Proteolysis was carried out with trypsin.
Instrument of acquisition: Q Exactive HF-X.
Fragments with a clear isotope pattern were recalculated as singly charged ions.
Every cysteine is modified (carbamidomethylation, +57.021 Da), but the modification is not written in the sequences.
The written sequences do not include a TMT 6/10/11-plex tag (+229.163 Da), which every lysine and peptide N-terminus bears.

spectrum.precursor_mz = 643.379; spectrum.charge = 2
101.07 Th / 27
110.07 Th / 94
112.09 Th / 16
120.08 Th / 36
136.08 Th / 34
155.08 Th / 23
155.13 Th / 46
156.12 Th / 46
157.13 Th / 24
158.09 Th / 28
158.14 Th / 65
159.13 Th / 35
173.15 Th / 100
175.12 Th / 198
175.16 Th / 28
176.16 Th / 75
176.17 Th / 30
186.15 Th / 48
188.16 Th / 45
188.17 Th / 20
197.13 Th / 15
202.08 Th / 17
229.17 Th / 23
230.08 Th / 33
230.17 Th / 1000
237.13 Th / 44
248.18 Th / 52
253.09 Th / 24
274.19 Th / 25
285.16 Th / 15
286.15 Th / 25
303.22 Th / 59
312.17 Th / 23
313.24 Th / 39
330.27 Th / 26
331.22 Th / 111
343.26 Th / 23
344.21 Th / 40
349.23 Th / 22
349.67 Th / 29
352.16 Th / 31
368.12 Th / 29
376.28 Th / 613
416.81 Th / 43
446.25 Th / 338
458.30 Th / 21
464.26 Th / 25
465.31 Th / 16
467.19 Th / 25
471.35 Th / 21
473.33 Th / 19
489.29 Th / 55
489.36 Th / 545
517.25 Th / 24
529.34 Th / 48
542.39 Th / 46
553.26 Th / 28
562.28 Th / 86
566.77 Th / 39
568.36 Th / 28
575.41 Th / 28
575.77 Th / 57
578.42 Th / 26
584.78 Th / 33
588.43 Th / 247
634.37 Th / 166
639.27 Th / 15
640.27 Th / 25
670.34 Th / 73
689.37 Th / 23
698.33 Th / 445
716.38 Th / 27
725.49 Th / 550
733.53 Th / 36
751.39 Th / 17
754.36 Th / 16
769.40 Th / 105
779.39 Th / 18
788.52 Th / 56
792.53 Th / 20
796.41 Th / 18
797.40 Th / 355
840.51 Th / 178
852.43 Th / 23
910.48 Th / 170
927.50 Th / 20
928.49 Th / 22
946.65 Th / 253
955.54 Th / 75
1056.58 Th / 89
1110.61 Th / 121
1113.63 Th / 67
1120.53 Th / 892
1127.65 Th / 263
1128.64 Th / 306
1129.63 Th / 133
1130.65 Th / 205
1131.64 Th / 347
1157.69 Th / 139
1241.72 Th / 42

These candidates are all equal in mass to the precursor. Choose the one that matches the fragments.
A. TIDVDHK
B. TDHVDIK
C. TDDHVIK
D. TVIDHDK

Choice C, TDDHVIK. In terms of matched b and y ions, the counts are 4 for A, 8 for B, 12 for C and 4 for D.

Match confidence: 0.99
Fragment matches: {"y1": 376.28, "y2": 489.36, "y3": 588.43, "y4": 725.49, "y5": 840.51, "y6": 955.54, "b1": 331.22, "b2": 446.25, "b4": 698.33, "b4^2": 349.67, "b5": 797.40, "b6": 910.48, "y2-H2O": 471.35, "b5-H2O": 779.39, "a1": 303.22, "a4": 670.34, "a5": 769.40, "p-H2O^2": 634.37, "int. DHV": 352.16, "int. DDH": 368.12, "int. DDHV": 467.19, "immonium H": 110.07, "intact tag": 230.17}